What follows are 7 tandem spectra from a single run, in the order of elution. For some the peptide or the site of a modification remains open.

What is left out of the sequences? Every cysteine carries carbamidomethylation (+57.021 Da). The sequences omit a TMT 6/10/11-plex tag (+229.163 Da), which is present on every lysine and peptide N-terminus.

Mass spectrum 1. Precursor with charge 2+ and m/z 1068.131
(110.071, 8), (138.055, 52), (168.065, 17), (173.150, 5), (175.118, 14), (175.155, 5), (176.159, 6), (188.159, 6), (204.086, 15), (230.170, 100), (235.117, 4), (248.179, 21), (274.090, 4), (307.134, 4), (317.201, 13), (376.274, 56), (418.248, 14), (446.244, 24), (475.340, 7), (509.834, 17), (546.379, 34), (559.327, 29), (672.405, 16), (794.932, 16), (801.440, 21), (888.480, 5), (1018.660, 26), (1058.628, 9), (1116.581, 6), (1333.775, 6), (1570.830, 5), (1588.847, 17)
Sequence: SELLESLDKDAVK as its M+1 isotope (confidence 99%)
Ions assigned:
(110.071, 8) (n/a), (138.055, 52) (n/a), (168.065, 17) (n/a), (173.150, 5) (n/a), (175.118, 14) (n/a), (175.155, 5) (n/a), (176.159, 6) (n/a), (188.159, 6) (n/a), (204.086, 15) (n/a), (230.170, 100) (whole tag), (235.117, 4) (n/a), (248.179, 21) (n/a), (274.090, 4) (n/a), (307.134, 4) (n/a), (317.201, 13) (b1), (376.274, 56) (y1), (418.248, 14) (a2), (446.244, 24) (b2), (475.340, 7) (y2), (509.834, 17) (n/a), (546.379, 34) (y3), (559.327, 29) (b3), (672.405, 16) (b4), (794.932, 16) (b10++), (801.440, 21) (b5), (888.480, 5) (b6), (1018.660, 26) (y5), (1058.628, 9) (p-H2O++), (1116.581, 6) (b8), (1333.775, 6) (y8), (1570.830, 5) (n/a), (1588.847, 17) (b10)

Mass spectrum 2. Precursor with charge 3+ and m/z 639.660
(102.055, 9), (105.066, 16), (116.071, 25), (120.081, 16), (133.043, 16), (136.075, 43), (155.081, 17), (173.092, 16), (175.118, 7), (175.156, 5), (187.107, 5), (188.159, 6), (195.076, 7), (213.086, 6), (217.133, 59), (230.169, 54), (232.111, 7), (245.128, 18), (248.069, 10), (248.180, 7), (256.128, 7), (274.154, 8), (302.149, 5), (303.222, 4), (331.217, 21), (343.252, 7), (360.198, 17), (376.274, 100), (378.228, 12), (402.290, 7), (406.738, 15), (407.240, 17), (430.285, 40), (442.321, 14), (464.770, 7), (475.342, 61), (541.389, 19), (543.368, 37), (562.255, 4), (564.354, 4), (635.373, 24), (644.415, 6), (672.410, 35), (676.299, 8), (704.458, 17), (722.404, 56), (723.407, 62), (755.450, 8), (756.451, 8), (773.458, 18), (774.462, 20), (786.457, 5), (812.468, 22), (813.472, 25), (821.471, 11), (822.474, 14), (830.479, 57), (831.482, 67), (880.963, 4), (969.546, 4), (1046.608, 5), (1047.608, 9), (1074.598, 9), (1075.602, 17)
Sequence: LVVYYTCLNSN(deam)GQR (confidence 70%)
Ions assigned:
(102.055, 9) (n/a), (105.066, 16) (n/a), (116.071, 25) (n/a), (120.081, 16) (n/a), (133.043, 16) (imm. C(cam)), (136.075, 43) (imm. Y), (155.081, 17) (n/a), (173.092, 16) (n/a), (175.118, 7) (y1), (175.156, 5) (n/a), (187.107, 5) (n/a), (188.159, 6) (n/a), (195.076, 7) (n/a), (213.086, 6) (n/a), (217.133, 59) (n/a), (230.169, 54) (whole tag), (232.111, 7) (n/a), (245.128, 18) (n/a), (248.069, 10) (n/a), (248.180, 7) (n/a), (256.128, 7) (n/a), (274.154, 8) (n/a), (302.149, 5) (n/a), (303.222, 4) (n/a), (331.217, 21) (n/a), (343.252, 7) (b1), (360.198, 17) (y3), (376.274, 100) (n/a), (378.228, 12) (n/a), (402.290, 7) (n/a), (406.738, 15) (n/a), (407.240, 17) (n/a), (430.285, 40) (n/a), (442.321, 14) (b2), (464.770, 7) (n/a), (475.342, 61) (n/a), (541.389, 19) (b3), (543.368, 37) (n/a), (562.255, 4) (y5), (564.354, 4) (n/a), (635.373, 24) (n/a), (644.415, 6) (n/a), (672.410, 35) (n/a), (676.299, 8) (y6), (704.458, 17) (b4), (722.404, 56) (n/a), (723.407, 62) (n/a), (755.450, 8) (n/a), (756.451, 8) (n/a), (773.458, 18) (n/a), (774.462, 20) (n/a), (786.457, 5) (n/a), (812.468, 22) (n/a), (813.472, 25) (n/a), (821.471, 11) (n/a), (822.474, 14) (n/a), (830.479, 57) (n/a), (831.482, 67) (n/a), (880.963, 4) (n/a), (969.546, 4) (n/a), (1046.608, 5) (n/a), (1047.608, 9) (n/a), (1074.598, 9) (n/a), (1075.602, 17) (n/a)

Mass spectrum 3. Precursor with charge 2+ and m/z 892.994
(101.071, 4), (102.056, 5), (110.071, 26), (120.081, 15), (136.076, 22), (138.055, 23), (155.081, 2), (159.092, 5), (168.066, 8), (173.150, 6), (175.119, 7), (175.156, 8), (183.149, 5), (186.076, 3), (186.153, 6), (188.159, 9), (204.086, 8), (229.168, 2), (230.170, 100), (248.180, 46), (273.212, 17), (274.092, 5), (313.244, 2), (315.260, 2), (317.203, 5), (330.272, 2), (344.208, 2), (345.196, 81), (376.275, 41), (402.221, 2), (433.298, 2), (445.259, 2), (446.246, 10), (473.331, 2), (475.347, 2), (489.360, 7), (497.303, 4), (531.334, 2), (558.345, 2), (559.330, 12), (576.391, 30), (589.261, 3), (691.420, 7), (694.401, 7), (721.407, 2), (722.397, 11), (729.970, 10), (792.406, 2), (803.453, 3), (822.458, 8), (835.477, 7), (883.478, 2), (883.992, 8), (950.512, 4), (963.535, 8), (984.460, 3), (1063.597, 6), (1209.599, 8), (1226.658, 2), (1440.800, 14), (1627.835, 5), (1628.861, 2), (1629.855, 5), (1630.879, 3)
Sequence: N(deam)TLYLQMDSLK (confidence 99%)
Ions assigned:
(101.071, 4) (imm. Q), (102.056, 5) (n/a), (110.071, 26) (n/a), (120.081, 15) (n/a), (136.076, 22) (imm. Y), (138.055, 23) (n/a), (155.081, 2) (n/a), (159.092, 5) (n/a), (168.066, 8) (n/a), (173.150, 6) (n/a), (175.119, 7) (n/a), (175.156, 8) (n/a), (183.149, 5) (n/a), (186.076, 3) (n/a), (186.153, 6) (n/a), (188.159, 9) (n/a), (204.086, 8) (n/a), (229.168, 2) (n/a), (230.170, 100) (whole tag), (248.180, 46) (n/a), (273.212, 17) (n/a), (274.092, 5) (n/a), (313.244, 2) (n/a), (315.260, 2) (n/a), (317.203, 5) (a1), (330.272, 2) (n/a), (344.208, 2) (n/a), (345.196, 81) (b1), (376.275, 41) (y1), (402.221, 2) (n/a), (433.298, 2) (n/a), (445.259, 2) (n/a), (446.246, 10) (b2), (473.331, 2) (n/a), (475.347, 2) (n/a), (489.360, 7) (y2), (497.303, 4) (n/a), (531.334, 2) (a3), (558.345, 2) (n/a), (559.330, 12) (b3), (576.391, 30) (y3), (589.261, 3) (n/a), (691.420, 7) (y4), (694.401, 7) (a4), (721.407, 2) (n/a), (722.397, 11) (b4), (729.970, 10) (n/a), (792.406, 2) (n/a), (803.453, 3) (n/a), (822.458, 8) (y5), (835.477, 7) (b5), (883.478, 2) (n/a), (883.992, 8) (p-H2O++), (950.512, 4) (y6), (963.535, 8) (b6), (984.460, 3) (n/a), (1063.597, 6) (y7), (1209.599, 8) (b8), (1226.658, 2) (y8), (1440.800, 14) (y10), (1627.835, 5) (n/a), (1628.861, 2) (n/a), (1629.855, 5) (n/a), (1630.879, 3) (n/a)

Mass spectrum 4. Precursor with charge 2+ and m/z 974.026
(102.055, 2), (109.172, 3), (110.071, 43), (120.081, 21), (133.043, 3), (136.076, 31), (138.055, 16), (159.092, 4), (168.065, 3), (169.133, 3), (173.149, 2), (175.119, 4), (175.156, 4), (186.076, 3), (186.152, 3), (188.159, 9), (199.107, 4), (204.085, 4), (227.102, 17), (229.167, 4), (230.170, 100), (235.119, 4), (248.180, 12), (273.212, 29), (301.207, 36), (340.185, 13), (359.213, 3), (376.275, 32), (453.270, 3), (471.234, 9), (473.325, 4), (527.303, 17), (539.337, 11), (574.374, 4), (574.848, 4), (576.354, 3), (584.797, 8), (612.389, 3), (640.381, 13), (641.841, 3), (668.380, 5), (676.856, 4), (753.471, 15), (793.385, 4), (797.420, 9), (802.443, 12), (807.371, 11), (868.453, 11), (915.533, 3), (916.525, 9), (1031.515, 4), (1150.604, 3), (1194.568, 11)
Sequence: APELLYYAEEYK (confidence 99%)
Termini: one end was not made by the enzyme
Ions assigned:
(102.055, 2) (imm. E), (109.172, 3) (n/a), (110.071, 43) (n/a), (120.081, 21) (n/a), (133.043, 3) (n/a), (136.076, 31) (imm. Y), (138.055, 16) (n/a), (159.092, 4) (n/a), (168.065, 3) (n/a), (169.133, 3) (n/a), (173.149, 2) (n/a), (175.119, 4) (n/a), (175.156, 4) (n/a), (186.076, 3) (n/a), (186.152, 3) (n/a), (188.159, 9) (n/a), (199.107, 4) (n/a), (204.085, 4) (n/a), (227.102, 17) (n/a), (229.167, 4) (n/a), (230.170, 100) (whole tag), (235.119, 4) (n/a), (248.180, 12) (n/a), (273.212, 29) (a1), (301.207, 36) (b1), (340.185, 13) (int(PEL)), (359.213, 3) (n/a), (376.275, 32) (y1), (453.270, 3) (int(PELL)), (471.234, 9) (n/a), (473.325, 4) (n/a), (527.303, 17) (b3), (539.337, 11) (y2), (574.374, 4) (n/a), (574.848, 4) (n/a), (576.354, 3) (n/a), (584.797, 8) (n/a), (612.389, 3) (a4), (640.381, 13) (b4), (641.841, 3) (n/a), (668.380, 5) (y3), (676.856, 4) (n/a), (753.471, 15) (b5), (793.385, 4) (n/a), (797.420, 9) (y4), (802.443, 12) (n/a), (807.371, 11) (n/a), (868.453, 11) (y5), (915.533, 3) (n/a), (916.525, 9) (b6), (1031.515, 4) (y6), (1150.604, 3) (n/a), (1194.568, 11) (y7)

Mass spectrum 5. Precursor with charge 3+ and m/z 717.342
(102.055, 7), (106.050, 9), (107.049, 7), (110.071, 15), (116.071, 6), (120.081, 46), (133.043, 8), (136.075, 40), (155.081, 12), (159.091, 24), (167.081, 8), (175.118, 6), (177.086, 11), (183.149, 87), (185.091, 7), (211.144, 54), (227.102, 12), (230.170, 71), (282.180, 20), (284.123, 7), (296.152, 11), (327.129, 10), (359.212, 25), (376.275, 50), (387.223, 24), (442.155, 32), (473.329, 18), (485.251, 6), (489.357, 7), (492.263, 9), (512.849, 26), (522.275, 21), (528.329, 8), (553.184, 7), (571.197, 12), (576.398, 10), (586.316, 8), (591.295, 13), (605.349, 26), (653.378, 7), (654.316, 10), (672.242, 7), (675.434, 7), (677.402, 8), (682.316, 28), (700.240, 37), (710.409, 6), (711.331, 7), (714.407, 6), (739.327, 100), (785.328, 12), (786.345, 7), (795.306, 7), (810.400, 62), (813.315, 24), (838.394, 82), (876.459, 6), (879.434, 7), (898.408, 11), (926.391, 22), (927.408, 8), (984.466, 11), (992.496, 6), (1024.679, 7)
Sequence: EYCGVPGN(deam)GDEELLPIAS (confidence 75%)
Ions assigned:
(102.055, 7) (imm. E), (106.050, 9) (y1), (107.049, 7) (n/a), (110.071, 15) (n/a), (116.071, 6) (n/a), (120.081, 46) (n/a), (133.043, 8) (imm. C(cam)), (136.075, 40) (imm. Y), (155.081, 12) (n/a), (159.091, 24) (n/a), (167.081, 8) (n/a), (175.118, 6) (n/a), (177.086, 11) (y2), (183.149, 87) (n/a), (185.091, 7) (n/a), (211.144, 54) (n/a), (227.102, 12) (n/a), (230.170, 71) (whole tag), (282.180, 20) (int(PIA)), (284.123, 7) (n/a), (296.152, 11) (n/a), (327.129, 10) (int(PGN(deam)G)), (359.212, 25) (b1), (376.275, 50) (n/a), (387.223, 24) (y4), (442.155, 32) (int(PGN(deam)GD)), (473.329, 18) (n/a), (485.251, 6) (n/a), (489.357, 7) (n/a), (492.263, 9) (n/a), (512.849, 26) (n/a), (522.275, 21) (b2), (528.329, 8) (n/a), (553.184, 7) (n/a), (571.197, 12) (int(PGN(deam)GDE)), (576.398, 10) (n/a), (586.316, 8) (n/a), (591.295, 13) (n/a), (605.349, 26) (n/a), (653.378, 7) (n/a), (654.316, 10) (a3), (672.242, 7) (n/a), (675.434, 7) (n/a), (677.402, 8) (n/a), (682.316, 28) (n/a), (700.240, 37) (n/a), (710.409, 6) (n/a), (711.331, 7) (a4), (714.407, 6) (n/a), (739.327, 100) (b4), (785.328, 12) (n/a), (786.345, 7) (n/a), (795.306, 7) (n/a), (810.400, 62) (a5), (813.315, 24) (n/a), (838.394, 82) (b5), (876.459, 6) (n/a), (879.434, 7) (n/a), (898.408, 11) (n/a), (926.391, 22) (n/a), (927.408, 8) (n/a), (984.466, 11) (n/a), (992.496, 6) (n/a), (1024.679, 7) (n/a)

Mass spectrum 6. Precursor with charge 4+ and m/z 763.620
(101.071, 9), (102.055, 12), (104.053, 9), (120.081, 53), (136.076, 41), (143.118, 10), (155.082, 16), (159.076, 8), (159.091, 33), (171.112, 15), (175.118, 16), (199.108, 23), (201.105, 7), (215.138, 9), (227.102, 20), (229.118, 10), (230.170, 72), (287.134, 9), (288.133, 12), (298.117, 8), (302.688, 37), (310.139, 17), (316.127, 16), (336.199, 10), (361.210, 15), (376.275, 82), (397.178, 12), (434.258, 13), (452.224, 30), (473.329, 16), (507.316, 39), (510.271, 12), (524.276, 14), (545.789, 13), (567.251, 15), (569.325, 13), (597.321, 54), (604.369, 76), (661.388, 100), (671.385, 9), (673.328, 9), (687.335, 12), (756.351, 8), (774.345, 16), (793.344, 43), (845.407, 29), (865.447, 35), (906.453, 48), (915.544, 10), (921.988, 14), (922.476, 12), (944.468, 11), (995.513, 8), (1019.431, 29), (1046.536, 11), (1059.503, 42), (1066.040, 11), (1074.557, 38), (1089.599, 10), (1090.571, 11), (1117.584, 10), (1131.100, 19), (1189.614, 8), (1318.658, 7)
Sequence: GFYPPDIAVEWEITGQPEPEN(deam)NYR (confidence 90%)
Ions assigned:
(101.071, 9) (imm. Q), (102.055, 12) (imm. E), (104.053, 9) (n/a), (120.081, 53) (imm. F), (136.076, 41) (imm. Y), (143.118, 10) (n/a), (155.082, 16) (n/a), (159.076, 8) (n/a), (159.091, 33) (imm. W), (171.112, 15) (n/a), (175.118, 16) (y1), (199.108, 23) (n/a), (201.105, 7) (n/a), (215.138, 9) (n/a), (227.102, 20) (n/a), (229.118, 10) (n/a), (230.170, 72) (whole tag), (287.134, 9) (int(TGQ)), (288.133, 12) (n/a), (298.117, 8) (n/a), (302.688, 37) (n/a), (310.139, 17) (int(PPD)), (316.127, 16) (n/a), (336.199, 10) (n/a), (361.210, 15) (n/a), (376.275, 82) (n/a), (397.178, 12) (y6++), (434.258, 13) (b2), (452.224, 30) (y3), (473.329, 16) (n/a), (507.316, 39) (n/a), (510.271, 12) (n/a), (524.276, 14) (n/a), (545.789, 13) (n/a), (567.251, 15) (y4), (569.325, 13) (a3), (597.321, 54) (b3), (604.369, 76) (n/a), (661.388, 100) (n/a), (671.385, 9) (n/a), (673.328, 9) (n/a), (687.335, 12) (n/a), (756.351, 8) (n/a), (774.345, 16) (y13++), (793.344, 43) (y6), (845.407, 29) (n/a), (865.447, 35) (n/a), (906.453, 48) (b6), (915.544, 10) (n/a), (921.988, 14) (n/a), (922.476, 12) (n/a), (944.468, 11) (n/a), (995.513, 8) (n/a), (1019.431, 29) (y8), (1046.536, 11) (n/a), (1059.503, 42) (n/a), (1066.040, 11) (n/a), (1074.557, 38) (n/a), (1089.599, 10) (n/a), (1090.571, 11) (b8), (1117.584, 10) (n/a), (1131.100, 19) (n/a), (1189.614, 8) (n/a), (1318.658, 7) (n/a)

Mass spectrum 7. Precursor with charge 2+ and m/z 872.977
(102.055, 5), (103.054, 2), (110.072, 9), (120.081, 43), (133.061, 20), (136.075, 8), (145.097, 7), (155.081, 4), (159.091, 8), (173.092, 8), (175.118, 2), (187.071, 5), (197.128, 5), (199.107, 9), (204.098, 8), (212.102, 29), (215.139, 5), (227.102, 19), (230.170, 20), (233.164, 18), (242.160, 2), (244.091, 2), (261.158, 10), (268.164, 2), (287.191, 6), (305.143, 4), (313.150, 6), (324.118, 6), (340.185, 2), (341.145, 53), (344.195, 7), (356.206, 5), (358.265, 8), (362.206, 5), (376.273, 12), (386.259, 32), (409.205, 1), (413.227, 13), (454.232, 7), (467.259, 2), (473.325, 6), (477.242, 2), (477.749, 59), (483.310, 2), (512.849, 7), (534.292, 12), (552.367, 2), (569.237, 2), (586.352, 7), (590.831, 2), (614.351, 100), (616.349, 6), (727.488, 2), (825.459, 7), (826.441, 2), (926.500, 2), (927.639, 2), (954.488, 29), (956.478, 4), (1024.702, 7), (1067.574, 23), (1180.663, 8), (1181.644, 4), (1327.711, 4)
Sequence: GVPMPNELIFITAN (confidence 99%)
Termini: one end was not made by the enzyme
Ions assigned:
(102.055, 5) (imm. E), (103.054, 2) (n/a), (110.072, 9) (n/a), (120.081, 43) (imm. F), (133.061, 20) (y1), (136.075, 8) (n/a), (145.097, 7) (int(TA-CO)), (155.081, 4) (int(TA-H2O)), (159.091, 8) (n/a), (173.092, 8) (int(TA)), (175.118, 2) (n/a), (187.071, 5) (y2-NH3), (197.128, 5) (int(VP)), (199.107, 9) (n/a), (204.098, 8) (y2), (212.102, 29) (int(PN)), (215.139, 5) (int(IT)), (227.102, 19) (n/a), (230.170, 20) (whole tag), (233.164, 18) (int(IF-CO)), (242.160, 2) (n/a), (244.091, 2) (int(NE)), (261.158, 10) (int(IF)), (268.164, 2) (n/a), (287.191, 6) (b1), (305.143, 4) (y3), (313.150, 6) (n/a), (324.118, 6) (n/a), (340.185, 2) (n/a), (341.145, 53) (int(PNE)), (344.195, 7) (int(FIT-H2O)), (356.206, 5) (n/a), (358.265, 8) (a2), (362.206, 5) (int(FIT)), (376.273, 12) (n/a), (386.259, 32) (b2), (409.205, 1) (n/a), (413.227, 13) (n/a), (454.232, 7) (int(PNEL)), (467.259, 2) (n/a), (473.325, 6) (n/a), (477.242, 2) (n/a), (477.749, 59) (n/a), (483.310, 2) (b3), (512.849, 7) (n/a), (534.292, 12) (n/a), (552.367, 2) (n/a), (569.237, 2) (int(PMPNE)), (586.352, 7) (a4), (590.831, 2) (n/a), (614.351, 100) (b4), (616.349, 6) (n/a), (727.488, 2) (n/a), (825.459, 7) (n/a), (826.441, 2) (n/a), (926.500, 2) (a7), (927.639, 2) (n/a), (954.488, 29) (b7), (956.478, 4) (n/a), (1024.702, 7) (n/a), (1067.574, 23) (b8), (1180.663, 8) (b9), (1181.644, 4) (n/a), (1327.711, 4) (b10)

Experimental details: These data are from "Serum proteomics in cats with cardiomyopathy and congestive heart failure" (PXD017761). Sample origin: Felis catus. Proteolytic enzyme: trypsin. Mass spectrometer: Q Exactive.